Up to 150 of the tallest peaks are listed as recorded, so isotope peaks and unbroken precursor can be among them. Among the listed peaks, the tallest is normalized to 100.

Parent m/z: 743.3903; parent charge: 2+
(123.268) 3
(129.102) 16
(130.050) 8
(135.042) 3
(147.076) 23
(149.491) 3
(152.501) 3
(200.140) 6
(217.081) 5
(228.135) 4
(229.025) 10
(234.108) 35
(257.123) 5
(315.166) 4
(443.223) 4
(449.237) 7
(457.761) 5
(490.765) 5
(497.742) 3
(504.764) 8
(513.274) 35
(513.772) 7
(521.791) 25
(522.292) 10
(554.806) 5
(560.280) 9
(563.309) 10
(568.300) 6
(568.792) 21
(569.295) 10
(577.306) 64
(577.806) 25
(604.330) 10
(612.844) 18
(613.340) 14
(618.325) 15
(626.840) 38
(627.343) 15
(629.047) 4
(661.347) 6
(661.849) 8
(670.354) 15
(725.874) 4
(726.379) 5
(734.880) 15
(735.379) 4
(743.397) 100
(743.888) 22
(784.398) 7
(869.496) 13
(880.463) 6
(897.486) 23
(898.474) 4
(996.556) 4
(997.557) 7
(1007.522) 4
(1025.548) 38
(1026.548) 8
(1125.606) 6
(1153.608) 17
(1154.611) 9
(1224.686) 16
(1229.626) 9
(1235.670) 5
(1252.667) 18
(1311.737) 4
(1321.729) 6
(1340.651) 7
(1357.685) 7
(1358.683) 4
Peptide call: KQQRENIQQVSQ, probability 0.99
Chemical formula: C60H104N22O22 | Calculated monoisotopic mass: 1484.7696 Da | Error: -2.4 ppm | Matched intensity: 65% | Cleavages seen: 9 of 11 | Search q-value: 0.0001 | Source protein: Oxidation resistance protein 1 (OXR1, Q8N573) | Protein positions: 516-527 | Species: Homo sapiens
Peak assignments: y1 147.076, y2 234.108, y10 1229.626, y11 1357.685, b5 670.354, b6 784.398, b7 897.486, b8 1025.548, b8++ 513.274, b9 1153.608, b9++ 577.306, b10 1252.667, b10++ 626.840, y1-NH3 130.050, y2-NH3 217.081, y3-H2O 315.166, y4-H2O 443.223, y11-NH3 1340.651, b7-NH3 880.463, b8-H2O 1007.522, b8-NH3++ 504.764, b9-H2O++ 568.300, b9-NH3++ 568.792, b10-NH3 1235.670, b10-NH3++ 618.325, b11-H2O++ 661.347, b11-NH3++ 661.849, a7 869.496, a8 997.557, a9 1125.606, a10 1224.686, precursor-NH3++ 734.880, internal-NI-CO 200.140, internal-NI 228.135, internal-QQ 257.123, b8++ iso1 513.772, b9-NH3++ iso1 569.295, b9++ iso1 577.806, b10++ iso1 627.343, precursor-NH3++ iso1 735.379, b8 iso1 1026.548, b9 iso1 1154.611, y11 iso1 1358.683

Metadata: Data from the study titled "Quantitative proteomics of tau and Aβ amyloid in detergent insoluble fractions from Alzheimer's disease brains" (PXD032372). Sample origin: Homo sapiens. The sample: material: frontal cortex; clinical group: Alzheimer's disease. Digested with Lys-N. Spectra from Orbitrap Eclipse, fragmentation method HCD.